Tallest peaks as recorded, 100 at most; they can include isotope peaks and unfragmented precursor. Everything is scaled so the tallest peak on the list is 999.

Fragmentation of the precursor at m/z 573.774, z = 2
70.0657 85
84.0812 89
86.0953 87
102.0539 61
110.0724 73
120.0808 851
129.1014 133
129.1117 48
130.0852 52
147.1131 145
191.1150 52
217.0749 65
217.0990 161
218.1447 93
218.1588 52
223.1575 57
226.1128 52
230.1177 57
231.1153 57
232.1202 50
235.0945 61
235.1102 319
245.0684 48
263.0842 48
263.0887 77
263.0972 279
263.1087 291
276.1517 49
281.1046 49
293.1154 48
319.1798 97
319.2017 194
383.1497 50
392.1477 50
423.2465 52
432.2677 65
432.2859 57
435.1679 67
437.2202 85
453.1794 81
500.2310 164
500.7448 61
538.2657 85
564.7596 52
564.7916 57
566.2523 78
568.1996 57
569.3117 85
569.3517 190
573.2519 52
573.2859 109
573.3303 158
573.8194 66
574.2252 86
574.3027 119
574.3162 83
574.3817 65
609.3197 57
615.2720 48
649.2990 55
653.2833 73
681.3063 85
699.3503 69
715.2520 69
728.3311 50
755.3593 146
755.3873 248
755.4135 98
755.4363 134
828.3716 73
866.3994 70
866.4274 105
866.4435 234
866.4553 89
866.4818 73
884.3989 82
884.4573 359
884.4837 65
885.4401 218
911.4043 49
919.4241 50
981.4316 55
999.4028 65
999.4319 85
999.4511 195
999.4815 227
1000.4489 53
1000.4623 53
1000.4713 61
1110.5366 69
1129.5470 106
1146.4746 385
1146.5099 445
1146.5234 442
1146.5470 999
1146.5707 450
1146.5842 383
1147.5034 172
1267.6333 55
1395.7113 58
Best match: FDEGEHITAK - almost certain
Modified residues: none; Share of listed intensity explained: 41%; Taxon: Limosilactobacillus reuteri; Neutral mass: 1145.533 Da; Residues the ladder does not order: G4-E5
Identified fragments:
y1	147.1131
y2	218.1447
y3	319.2017
y4	432.2859
y5	569.3517
y7	755.4135
y8	884.4573
y9	999.4815
y9(2+)	500.2310
b2	263.0972
b3	392.1477
b6	715.2520
b7	828.3716
b9	1000.4713
b9(2+)	500.7448
y1-H2O	129.1014
y1-NH3	130.0852
y8-H2O	866.4435
y9-H2O	981.4316
b8-H2O	911.4043
a2	235.1102
prec-H2O(2+)	564.7596
prec	1146.5470
int(GEHI)	437.2202
int(EGEH)	453.1794
imm K-NH3	84.0812
imm L/I	86.0953
imm E	102.0539
imm H	110.0724
imm F	120.0808

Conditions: Conditions of this sample: organism: Lactobacillus reuteri; strain: ATCC 23272; material: cell pellet; time: 60 h growth; medium: MRS broth, anaerobic. The protease here was trypsin. Data acquired on TripleTOF 5600.